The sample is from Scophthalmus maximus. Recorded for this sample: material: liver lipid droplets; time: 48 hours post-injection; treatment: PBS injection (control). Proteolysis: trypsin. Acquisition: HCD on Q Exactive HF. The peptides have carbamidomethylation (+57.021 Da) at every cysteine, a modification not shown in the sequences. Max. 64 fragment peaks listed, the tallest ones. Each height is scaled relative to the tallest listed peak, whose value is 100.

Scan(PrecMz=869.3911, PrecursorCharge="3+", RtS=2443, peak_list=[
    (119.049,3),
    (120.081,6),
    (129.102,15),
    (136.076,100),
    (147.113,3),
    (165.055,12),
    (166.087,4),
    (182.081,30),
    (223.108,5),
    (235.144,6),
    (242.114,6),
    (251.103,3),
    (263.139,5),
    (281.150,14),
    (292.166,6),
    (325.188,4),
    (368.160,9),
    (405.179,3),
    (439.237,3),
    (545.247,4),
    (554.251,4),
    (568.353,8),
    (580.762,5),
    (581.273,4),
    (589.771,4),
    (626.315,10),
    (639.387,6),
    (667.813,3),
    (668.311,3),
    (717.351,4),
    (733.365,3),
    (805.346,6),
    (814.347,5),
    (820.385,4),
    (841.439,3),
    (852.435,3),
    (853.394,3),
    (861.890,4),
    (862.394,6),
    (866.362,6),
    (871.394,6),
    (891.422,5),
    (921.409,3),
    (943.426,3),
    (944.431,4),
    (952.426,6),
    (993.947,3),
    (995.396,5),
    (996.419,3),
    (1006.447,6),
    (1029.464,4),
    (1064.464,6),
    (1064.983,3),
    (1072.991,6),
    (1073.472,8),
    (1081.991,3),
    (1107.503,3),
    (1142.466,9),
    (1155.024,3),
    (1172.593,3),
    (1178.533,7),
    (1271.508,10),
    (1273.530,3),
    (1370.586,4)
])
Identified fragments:
182.081,y1
281.150,y2
820.385,b8
891.422,b9
1006.447,b10
1107.503,b11
554.251,b11++
1178.533,b12
589.771,b12++
814.347,b16++
952.426,b18++
1081.991,b21++
263.139,y2-H2O
545.247,b11-H2O++
580.762,b12-H2O++
805.346,b16-H2O++
861.890,b17-H2O++
943.426,b18-H2O++
993.947,b19-H2O++
1029.464,b20-H2O++
1073.472,b21-NH3++
223.108,SY-CO internal
251.103,SY internal
292.166,YK internal
136.076,immonium Y
862.394,b17-H2O++ isotope
Possible sequences:
  GEYKPTGSADTASM(+15.99)QSLYTASYVY (confidence 90%)
Modifications: oxidation on M14 | Elemental formula: C114H168N26O42S | Calculated mass: 2605.1530 Da | Intensity explained: 56% | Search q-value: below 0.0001 | Measured neutral mass: 2605.151 Da | Order not fixed by the main ion series: G1-S8, S13-S16, L17-Y18, T19-S21
Further peaks fit a co-eluting peptide: FGYVEFESEEDMQK, 2+, precursor 869.37. Ions: y1 147.113, b3 368.160, y7 866.362, y8 995.396, y9 1142.466, y10 1271.508, y11 1370.586